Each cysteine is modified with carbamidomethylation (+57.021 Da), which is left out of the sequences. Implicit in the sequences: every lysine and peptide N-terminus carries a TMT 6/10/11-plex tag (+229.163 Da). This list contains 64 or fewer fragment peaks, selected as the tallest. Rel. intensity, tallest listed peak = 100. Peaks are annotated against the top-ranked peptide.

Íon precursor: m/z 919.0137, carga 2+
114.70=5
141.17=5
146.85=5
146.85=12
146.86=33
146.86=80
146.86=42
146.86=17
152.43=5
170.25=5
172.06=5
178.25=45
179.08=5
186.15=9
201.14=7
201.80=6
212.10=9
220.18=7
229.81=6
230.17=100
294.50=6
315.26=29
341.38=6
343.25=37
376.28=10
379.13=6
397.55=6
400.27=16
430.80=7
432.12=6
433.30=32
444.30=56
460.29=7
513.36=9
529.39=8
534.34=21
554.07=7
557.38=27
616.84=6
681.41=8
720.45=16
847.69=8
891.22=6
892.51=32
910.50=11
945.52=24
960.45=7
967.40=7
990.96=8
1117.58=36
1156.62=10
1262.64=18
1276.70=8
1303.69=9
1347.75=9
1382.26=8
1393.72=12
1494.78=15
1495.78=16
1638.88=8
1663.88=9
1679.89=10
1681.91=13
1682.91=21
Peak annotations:
230.17  intact tag
315.26  a1
343.25  b1
376.28  y1
433.30  y2
444.30  b2
529.39  a3
534.34  y3
557.38  b3
681.41  y4
720.45  b4
892.51  y6
910.50  prec-17^2
945.52  b6
1117.58  y8
1156.62  b8
1262.64  y9-18
1303.69  b9
1393.72  y10
1494.78  y11
1495.78  y11 iso1
Sequence: ITLYE(-18.01)NPNFTGK (confidence 90%)
Modified residues: dehydration on E5 | Chemical formula: C80[13C]8H135N17[15N]2O23 | Calculated monoisotopic mass: 1836.0187 Da | Mass error: -3.2 ppm | Share of listed intensity explained: 51% | Bonds covered: 9 of 11 | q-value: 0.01 | From protein: Beta-crystallin B2 (CRYBB2, P02522) | Position in protein: 109-120 | Measured neutral mass: 1836.013 Da | Stretches of unproven order: E5-N6, P7-N8

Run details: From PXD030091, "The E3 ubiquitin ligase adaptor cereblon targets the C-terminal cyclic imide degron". Species listed for the study: Homo sapiens and Bos taurus. Recorded for this sample: material: eye lens; extract: tryptic peptides, high-pH reversed-phase fraction; fraction: 4. Digestion of the proteins employed trypsin. MS2 spectra: HCD, acquired on Orbitrap Fusion Lumos.